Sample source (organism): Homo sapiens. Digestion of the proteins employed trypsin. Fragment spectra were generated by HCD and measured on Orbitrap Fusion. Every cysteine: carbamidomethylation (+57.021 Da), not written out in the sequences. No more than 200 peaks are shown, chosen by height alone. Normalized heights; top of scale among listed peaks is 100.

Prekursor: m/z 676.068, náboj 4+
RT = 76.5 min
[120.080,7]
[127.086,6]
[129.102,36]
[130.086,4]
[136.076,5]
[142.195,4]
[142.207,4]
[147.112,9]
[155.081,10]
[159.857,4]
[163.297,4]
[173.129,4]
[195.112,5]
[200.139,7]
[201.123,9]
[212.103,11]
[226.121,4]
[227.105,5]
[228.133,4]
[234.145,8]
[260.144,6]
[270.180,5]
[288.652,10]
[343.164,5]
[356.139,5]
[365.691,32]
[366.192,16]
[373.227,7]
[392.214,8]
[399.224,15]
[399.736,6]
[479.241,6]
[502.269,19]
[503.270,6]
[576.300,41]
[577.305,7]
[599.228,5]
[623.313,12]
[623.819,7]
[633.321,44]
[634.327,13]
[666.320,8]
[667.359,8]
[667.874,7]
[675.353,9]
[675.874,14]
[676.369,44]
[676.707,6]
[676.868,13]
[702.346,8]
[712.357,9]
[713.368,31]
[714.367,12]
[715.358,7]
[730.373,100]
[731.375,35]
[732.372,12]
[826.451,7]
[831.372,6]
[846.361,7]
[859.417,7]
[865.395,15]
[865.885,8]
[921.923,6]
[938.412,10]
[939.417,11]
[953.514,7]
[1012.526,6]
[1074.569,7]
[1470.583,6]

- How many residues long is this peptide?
  It has 25 residues.

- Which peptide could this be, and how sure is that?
  MKLEPNLGEDDEDKDLEPGPSGTSK
How sure: high

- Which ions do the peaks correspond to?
  y1 147.11
y2 234.15
y4 392.21
y5 479.24
y6 576.30
y6²⁺ 288.65
y7 633.32
y8 730.37
y8²⁺ 365.69
y9 859.42
y18²⁺ 938.41
b2 260.14
b3 373.23
b4 502.27
b6 713.37
b7 826.45
b16²⁺ 921.92
y1-H2O 129.10
y1-NH3 130.09
y8-H2O 712.36
PG-CO internal 127.09
PG internal 155.08
NL-CO internal 200.14
PN internal 212.10
NL internal 228.13
PSGT internal 343.16
y8²⁺ iso1 366.19
b4 iso1 503.27
y6 iso1 577.31
y7 iso1 634.33
b6 iso1 714.37
y8 iso1 731.38
y8 iso2 732.37

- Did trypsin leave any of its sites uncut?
  Yes, 2; the enzyme did not cut after K2 and K14.